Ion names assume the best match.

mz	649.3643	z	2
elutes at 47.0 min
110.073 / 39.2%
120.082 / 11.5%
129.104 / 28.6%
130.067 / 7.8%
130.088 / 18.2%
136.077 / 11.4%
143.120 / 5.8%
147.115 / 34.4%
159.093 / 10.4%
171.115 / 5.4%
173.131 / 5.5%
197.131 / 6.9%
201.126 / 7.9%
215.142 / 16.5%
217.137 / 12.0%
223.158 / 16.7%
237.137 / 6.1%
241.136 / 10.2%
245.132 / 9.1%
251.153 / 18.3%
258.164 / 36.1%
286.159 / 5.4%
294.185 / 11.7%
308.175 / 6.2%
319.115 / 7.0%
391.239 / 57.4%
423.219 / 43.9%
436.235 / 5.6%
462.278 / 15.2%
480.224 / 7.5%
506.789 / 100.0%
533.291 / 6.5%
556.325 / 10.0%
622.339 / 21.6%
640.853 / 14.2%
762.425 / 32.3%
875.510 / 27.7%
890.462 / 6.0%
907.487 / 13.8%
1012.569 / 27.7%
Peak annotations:
y(1): 147.115
y(2): 294.185
y(3): 391.239
y(4): 462.278
y(7): 762.425
y(8): 875.510
y(9): 1012.569
y(9)^2: 506.789
y(10)^2: 556.325
b(2): 286.159
b(3): 423.219
b(8): 907.487
y(1)-H2O: 129.104
y(1)-NH3: 130.088
b(8)-NH3: 890.462
a(2): 258.164
parent-NH3^2: 640.853
internal-VA-CO: 143.120
internal-VA: 171.115
internal-PF-CO: 217.137
internal-HI-CO: 223.158
internal-VH: 237.137
internal-PF: 245.132
internal-HI: 251.153
Imm-H: 110.073
Imm-F: 120.082
Imm-W: 159.093
Sequence: WVHINSVAPFK (99%)
PTMs: none
Formula: C63H92N16O14
Error: +12.4 ppm
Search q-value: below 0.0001
Residues the ladder does not order: N5-V7

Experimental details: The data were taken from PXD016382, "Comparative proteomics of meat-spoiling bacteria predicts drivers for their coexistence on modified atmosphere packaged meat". Recorded for this sample: material: bacterial cells; medium: meat simulation medium; time: exponential growth phase. The sample was digested using trypsin. MS/MS on Q Exactive HF-X, fragmentation by HCD.